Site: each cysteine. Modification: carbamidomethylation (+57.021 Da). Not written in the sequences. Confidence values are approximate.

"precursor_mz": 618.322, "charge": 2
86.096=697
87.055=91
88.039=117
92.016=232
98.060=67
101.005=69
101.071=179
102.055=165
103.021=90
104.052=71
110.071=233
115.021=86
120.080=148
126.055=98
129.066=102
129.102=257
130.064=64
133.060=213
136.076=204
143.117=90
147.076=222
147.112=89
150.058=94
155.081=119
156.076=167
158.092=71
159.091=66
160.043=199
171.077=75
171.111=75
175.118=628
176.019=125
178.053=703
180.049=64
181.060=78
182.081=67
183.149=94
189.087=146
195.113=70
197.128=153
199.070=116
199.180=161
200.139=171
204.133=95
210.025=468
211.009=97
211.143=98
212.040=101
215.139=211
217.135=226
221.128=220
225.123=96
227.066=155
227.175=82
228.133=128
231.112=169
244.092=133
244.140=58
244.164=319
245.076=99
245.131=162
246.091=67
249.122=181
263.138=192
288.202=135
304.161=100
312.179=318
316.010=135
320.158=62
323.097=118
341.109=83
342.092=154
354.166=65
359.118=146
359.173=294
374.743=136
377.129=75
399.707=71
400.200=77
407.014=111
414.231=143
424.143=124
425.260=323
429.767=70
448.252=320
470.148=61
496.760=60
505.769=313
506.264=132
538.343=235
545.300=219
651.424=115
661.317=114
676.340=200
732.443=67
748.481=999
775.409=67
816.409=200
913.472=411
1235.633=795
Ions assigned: imm(L/I) = 86.096 | imm(D) = 88.039 | imm(Q) = 101.071 | a1 = 102.055 | imm(H) = 110.071 | y1-NH3 = 158.092 | y1 = 175.118 | b2-H2O = 227.066 | b2 = 245.076 | y2 = 312.179 | b3-H2O = 342.092 | int DDQ = 359.118 | y6²⁺ = 374.743 | y3 = 425.260 | b4-H2O = 470.148 | y4 = 538.343 | y5 = 651.424 | y6 = 748.481 | prec = 1235.633
Best hit: EDDQPLLIHR (confidence 99%)
PTMs: none; Chemical formula: C53H86N16O18; Backbone bonds with an ion: 7 of 9; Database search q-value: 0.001; Protein: Piwi-like protein 2 (Piwil2, Q8CDG1); Protein's organism: Mus musculus; Precursor neutral mass: 1234.629 Da; Residues whose order the peaks leave open: E1-D2, D3-Q4

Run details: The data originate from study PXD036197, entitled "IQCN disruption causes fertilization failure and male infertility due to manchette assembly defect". Sample origin: Mus musculus. Sample conditions: strain: C57BL/6J; material: testis; time: 8 weeks of age; extract: calmodulin immunoprecipitation eluate. Enzymatic digestion was performed using trypsin. Tandem mass spectra were obtained on Q Exactive HF. Charge deconvolution was applied to those fragments whose charge was readable.